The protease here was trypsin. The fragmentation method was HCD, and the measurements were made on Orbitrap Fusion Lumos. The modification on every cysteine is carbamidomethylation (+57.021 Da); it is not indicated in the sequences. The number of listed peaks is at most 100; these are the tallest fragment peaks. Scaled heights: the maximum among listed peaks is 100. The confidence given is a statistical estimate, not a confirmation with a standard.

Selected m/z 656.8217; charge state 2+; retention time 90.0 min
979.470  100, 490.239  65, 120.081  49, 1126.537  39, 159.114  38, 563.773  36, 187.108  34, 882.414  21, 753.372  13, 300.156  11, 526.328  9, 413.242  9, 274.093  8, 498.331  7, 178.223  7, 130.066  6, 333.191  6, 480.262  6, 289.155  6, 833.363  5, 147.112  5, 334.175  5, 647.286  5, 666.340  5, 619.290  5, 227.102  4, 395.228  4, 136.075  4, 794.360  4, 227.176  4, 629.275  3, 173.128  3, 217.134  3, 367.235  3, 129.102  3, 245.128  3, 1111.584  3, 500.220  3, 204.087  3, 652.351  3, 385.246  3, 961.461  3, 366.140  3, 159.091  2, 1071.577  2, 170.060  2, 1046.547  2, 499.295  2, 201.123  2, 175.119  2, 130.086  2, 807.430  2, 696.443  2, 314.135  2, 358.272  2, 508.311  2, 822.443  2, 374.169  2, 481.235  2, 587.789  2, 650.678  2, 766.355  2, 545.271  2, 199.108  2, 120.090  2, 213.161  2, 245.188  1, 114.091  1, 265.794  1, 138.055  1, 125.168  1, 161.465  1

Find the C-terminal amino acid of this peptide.
Lysine [K].

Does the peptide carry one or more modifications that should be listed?
No, none to report.

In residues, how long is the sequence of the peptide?
It contains 10 residues.

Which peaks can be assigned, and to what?
m/z 147.112: y1 +K
m/z 333.191: y2 +W
m/z 480.262: y3 +F
m/z 666.340: y4 +W
m/z 753.372: y5 +S
m/z 882.414: y6 +E
m/z 979.470: y7 +P
m/z 490.239: y7^2
m/z 1126.537: y8 +F
m/z 563.773: y8^2
m/z 187.108: b2 +SV
m/z 334.175: b3 +F
m/z 129.102: y1-H2O
m/z 130.086: y1-NH3
m/z 961.461: y7-H2O
m/z 481.235: y7-H2O^2
m/z 159.114: a2
m/z 199.108: int(PE-CO)
m/z 217.134: int(FP-CO)
m/z 227.102: int(PE)
m/z 245.128: int(FP)
m/z 314.135: int(PES)
m/z 374.169: int(FPE)
m/z 647.286: int(PESWF)
m/z 833.363: int(PESWFW)
m/z 120.081: imm. F
m/z 159.091: imm. W

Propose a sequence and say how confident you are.
SVFPESWFWK (very high)

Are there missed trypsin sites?
Zero.